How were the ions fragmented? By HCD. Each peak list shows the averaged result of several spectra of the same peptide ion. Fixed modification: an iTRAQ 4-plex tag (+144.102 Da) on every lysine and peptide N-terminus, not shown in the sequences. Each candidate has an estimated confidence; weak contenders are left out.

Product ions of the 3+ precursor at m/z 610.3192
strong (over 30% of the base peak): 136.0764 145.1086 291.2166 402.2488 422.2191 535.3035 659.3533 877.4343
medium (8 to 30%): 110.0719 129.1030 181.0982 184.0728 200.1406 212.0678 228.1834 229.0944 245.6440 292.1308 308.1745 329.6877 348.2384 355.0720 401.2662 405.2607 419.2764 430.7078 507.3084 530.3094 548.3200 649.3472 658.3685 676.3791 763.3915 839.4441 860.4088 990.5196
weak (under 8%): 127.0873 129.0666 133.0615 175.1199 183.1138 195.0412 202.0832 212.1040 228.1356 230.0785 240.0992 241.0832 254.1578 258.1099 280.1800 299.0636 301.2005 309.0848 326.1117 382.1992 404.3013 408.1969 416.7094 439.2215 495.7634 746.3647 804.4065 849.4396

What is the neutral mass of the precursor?
It is 1827.936 Da, since (m/z − 1.00728) × 3 gives that value.

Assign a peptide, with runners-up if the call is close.
YNINNNLYQEQK
Certainty: confident, 99%

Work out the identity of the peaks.
immonium Y at 136.0764, tag ion at 145.1086, int. NI-CO at 200.1406, int. NI at 228.1356, int. NN at 229.0944, int. QE-H2O at 240.0992, int. QE at 258.1099, a1 at 280.1800, y1 at 291.2166, int. YQ at 292.1308, b1 at 308.1745, y4-H2O²⁺ at 329.6877, y2-H2O at 401.2662, y2-NH3 at 402.2488, y2 at 419.2764, b2 at 422.2191, a3 at 507.3084, y3-H2O at 530.3094, b3 at 535.3035, y3 at 548.3200, b4 at 649.3472, y4-H2O at 658.3685, y4-NH3 at 659.3533, y4 at 676.3791, b5-NH3 at 746.3647, b5 at 763.3915, y5 at 839.4441, a6 at 849.4396, b6-NH3 at 860.4088, b6 at 877.4343, b7 at 990.5196

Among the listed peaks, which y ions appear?
y1, y2, y3, y4 and y5.

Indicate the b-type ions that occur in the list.
b1, b2, b3, b4, b5, b6 and b7.